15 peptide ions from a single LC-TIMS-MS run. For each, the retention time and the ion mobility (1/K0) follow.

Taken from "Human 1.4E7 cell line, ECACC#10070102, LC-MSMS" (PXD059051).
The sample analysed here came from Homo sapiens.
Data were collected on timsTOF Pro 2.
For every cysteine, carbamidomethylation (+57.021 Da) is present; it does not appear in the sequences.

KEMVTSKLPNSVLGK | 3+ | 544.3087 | 18.7 min | 0.819
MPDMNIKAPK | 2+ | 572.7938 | 17.4 min | 0.901
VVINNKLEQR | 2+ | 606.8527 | 11.3 min | 0.918
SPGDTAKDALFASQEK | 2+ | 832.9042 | 19.9 min | 1.089
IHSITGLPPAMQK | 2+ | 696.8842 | 22.1 min | 0.977
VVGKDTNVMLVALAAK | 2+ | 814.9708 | 32.6 min | 1.077
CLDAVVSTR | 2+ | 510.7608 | 15.6 min | 0.836
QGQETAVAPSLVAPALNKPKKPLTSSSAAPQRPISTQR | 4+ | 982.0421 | 21.2 min | 1.162
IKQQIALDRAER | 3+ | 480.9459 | 10.5 min | 0.781
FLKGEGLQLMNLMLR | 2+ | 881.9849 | 41.4 min | 1.123
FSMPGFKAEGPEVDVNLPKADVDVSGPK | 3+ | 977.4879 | 33.9 min | 1.128
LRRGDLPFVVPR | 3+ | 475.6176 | 25.7 min | 0.822
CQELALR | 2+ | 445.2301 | 14.4 min | 0.786
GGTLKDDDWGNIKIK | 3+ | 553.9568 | 22.6 min | 0.814
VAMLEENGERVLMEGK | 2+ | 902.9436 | 27.2 min | 1.160